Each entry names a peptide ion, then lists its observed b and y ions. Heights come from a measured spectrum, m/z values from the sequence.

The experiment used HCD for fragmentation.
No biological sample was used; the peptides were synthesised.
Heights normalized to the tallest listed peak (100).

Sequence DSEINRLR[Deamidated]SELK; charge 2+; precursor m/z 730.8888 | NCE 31
-----
147.1128; I=63 [y1]
203.0663; I=8 [b2]
260.1969; I=100 [y2]
332.1089; I=23 [b3]
389.2395; I=13 [y3]
445.1929; I=6 [b4]
476.2715; I=92 [y4]
493.2567; I=3 [b8 2+]
508.7960; I=2 [y8 2+]
536.7727; I=1 [b9 2+]
565.3380; I=10 [y9 2+]
601.2940; I=3 [b10 2+]
629.8593; I=5 [y10 2+]
633.3566; I=4 [y5]
657.8361; I=1 [b11 2+]
673.3754; I=48 [y11 2+]
715.3369; I=15 [b6]
746.4407; I=4 [y6]
828.4210; I=16 [b7]
902.5418; I=2 [y7]
985.5062; I=17 [b8]
1016.5847; I=5 [y8]
1072.5382; I=6 [b9]
1129.6688; I=2 [y9]
1201.5808; I=43 [b10]
1314.6648; I=17 [b11]
-----

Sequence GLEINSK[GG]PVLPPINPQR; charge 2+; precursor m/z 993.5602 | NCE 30
-----
171.1128; I=8 [b2]
175.1190; I=2 [y1]
300.1554; I=16 [b3]
400.2303; I=8 [y3]
413.2395; I=4 [b4]
514.2732; I=7 [y4]
527.2824; I=3 [b5]
614.3144; I=5 [b6]
686.9066; I=3 [y11 2+]
724.4100; I=7 [y6]
821.4628; I=90 [y7]
843.9861; I=2 [y14 2+]
856.4523; I=11 [b7]
934.5469; I=12 [y8]
1033.6152; I=3 [y9]
1052.5735; I=2 [b9]
1130.6681; I=100 [y10]
1165.6576; I=7 [b10]
1372.8059; I=5 [y11]
1459.8380; I=6 [y12]
1573.8809; I=5 [y13]
-----

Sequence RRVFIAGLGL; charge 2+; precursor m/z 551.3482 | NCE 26
-----
132.1019; I=17 [y1]
189.1234; I=53 [y2]
302.2074; I=8 [y3]
313.2095; I=9 [b2]
336.7188; I=10 [b5 2+]
359.2289; I=9 [y4]
372.2374; I=23 [b6 2+]
400.7481; I=18 [b7 2+]
430.2660; I=9 [y5]
457.2902; I=100 [b8 2+]
485.8009; I=64 [b9 2+]
913.5731; I=8 [b8]
-----

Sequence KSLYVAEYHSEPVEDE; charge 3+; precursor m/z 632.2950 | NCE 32
-----
148.0604; I=87 [y1]
216.1343; I=9 [b2]
263.0874; I=100 [y2]
329.2183; I=6 [b3]
392.1300; I=6 [y3]
492.2816; I=11 [b4]
546.2797; I=13 [b9 2+]
588.2512; I=6 [y5]
589.7957; I=15 [b10 2+]
591.3501; I=12 [b5]
654.3170; I=55 [b11 2+]
662.3872; I=4 [b6]
702.8433; I=33 [b12 2+]
752.3776; I=21 [b13 2+]
791.4298; I=6 [b7]
816.8989; I=10 [b14 2+]
874.4123; I=8 [b15 2+]
954.4931; I=7 [b8]
1091.5520; I=8 [b9]
1178.5841; I=3 [b10]
1307.6266; I=7 [b11]
-----

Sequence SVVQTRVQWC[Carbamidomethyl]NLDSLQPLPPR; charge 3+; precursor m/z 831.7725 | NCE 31
-----
175.1190; I=15 [y1]
187.1077; I=23 [b2]
272.1717; I=5 [y2]
286.1761; I=4 [b3]
369.2245; I=77 [y3]
579.3613; I=100 [y5]
671.3835; I=10 [b6]
707.4199; I=30 [y6]
736.3774; I=4 [b12 2+]
770.4519; I=13 [b7]
820.5040; I=8 [y7]
898.5105; I=36 [b8]
907.5359; I=25 [y8]
1022.5629; I=34 [y9]
1040.5415; I=4 [y17 2+]
1084.5898; I=16 [b9]
1104.5708; I=17 [y18 2+]
1135.6470; I=8 [y10]
1154.1050; I=17 [y19 2+]
1244.6205; I=4 [b10]
1249.6899; I=15 [y11]
1358.6633; I=4 [b11]
-----

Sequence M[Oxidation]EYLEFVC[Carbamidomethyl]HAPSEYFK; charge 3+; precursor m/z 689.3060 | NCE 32
-----
147.1128; I=46 [y1]
277.0853; I=52 [b2]
294.1812; I=29 [y2]
440.1486; I=44 [b3]
457.2445; I=21 [y3]
489.7376; I=12 [y8 2+]
569.7529; I=21 [y9 2+]
586.2871; I=8 [y4]
619.2872; I=16 [y10 2+]
673.3192; I=4 [y5]
682.2753; I=9 [b5]
692.8214; I=32 [y11 2+]
757.3427; I=35 [y12 2+]
770.3719; I=100 [y6]
813.8847; I=30 [y13 2+]
841.4091; I=49 [y7]
895.4163; I=27 [y14 2+]
928.4121; I=6 [b7]
959.9376; I=7 [y15 2+]
978.4680; I=32 [y8]
1138.4987; I=33 [y9]
1237.5670; I=10 [y10]
1384.6354; I=6 [y11]
1513.6780; I=5 [y12]
-----

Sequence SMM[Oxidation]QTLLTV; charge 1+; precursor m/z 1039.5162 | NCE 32
-----
219.0798; I=7 [b2]
219.1339; I=8 [y2]
366.1152; I=53 [b3]
494.1738; I=49 [b4]
595.2214; I=100 [b5]
708.3055; I=48 [b6]
821.3896; I=16 [b7]
-----

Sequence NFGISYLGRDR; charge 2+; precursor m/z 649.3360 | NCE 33
-----
175.1190; I=100 [y1]
262.1186; I=79 [b2]
290.1459; I=9 [y2]
308.6799; I=2 [y5 2+]
319.1401; I=73 [b3]
390.2116; I=8 [y6 2+]
432.2242; I=6 [b4]
433.7276; I=11 [y7 2+]
490.2696; I=6 [y8 2+]
503.2685; I=6 [y4]
518.7803; I=27 [y9 2+]
592.3146; I=33 [y10 2+]
616.3525; I=7 [y5]
682.3195; I=2 [b6]
779.4158; I=9 [y6]
866.4479; I=25 [y7]
1008.5261; I=5 [b9]
1036.5535; I=17 [y9]
1123.5531; I=61 [b10]
-----

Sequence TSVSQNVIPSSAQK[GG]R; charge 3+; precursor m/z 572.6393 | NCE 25
-----
189.0870; I=7 [b2]
417.2568; I=1 [y2]
444.2383; I=64 [y7 2+]
500.7803; I=7 [y8 2+]
545.3154; I=3 [y3]
607.3360; I=2 [y10 2+]
616.3525; I=3 [y4]
617.2889; I=13 [b6]
671.3653; I=2 [y11 2+]
703.3846; I=5 [y5]
714.8813; I=9 [y12 2+]
716.3574; I=26 [b7]
764.4155; I=7 [y13 2+]
790.4166; I=6 [y6]
807.9315; I=2 [y14 2+]
829.4414; I=4 [b8]
887.4694; I=100 [y7]
1000.5534; I=6 [y8]
-----

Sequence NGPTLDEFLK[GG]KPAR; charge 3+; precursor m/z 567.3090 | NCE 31
-----
172.0717; I=16 [b2]
175.1190; I=6 [y1]
269.1244; I=5 [b3]
343.2088; I=30 [y3]
357.2245; I=8 [y5 2+]
413.7665; I=6 [y6 2+]
471.3038; I=19 [y4]
487.3007; I=16 [y7 2+]
551.8220; I=18 [y8 2+]
609.3355; I=100 [y9 2+]
665.8775; I=80 [y10 2+]
713.4417; I=13 [y5]
716.4014; I=59 [y11 2+]
764.9277; I=70 [y12 2+]
793.4385; I=30 [y13 2+]
973.5942; I=5 [y7]
-----

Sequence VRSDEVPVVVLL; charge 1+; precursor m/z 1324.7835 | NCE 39
-----
245.1860; I=6 [y2]
256.1768; I=13 [b2]
343.2088; I=7 [b3]
458.2358; I=100 [b4]
587.2784; I=81 [b5]
639.4440; I=3 [y6]
686.3468; I=14 [b6]
783.3995; I=4 [b7]
882.4680; I=7 [b8]
981.5364; I=9 [b9]
1080.6047; I=8 [b10]
1193.6888; I=5 [b11]
-----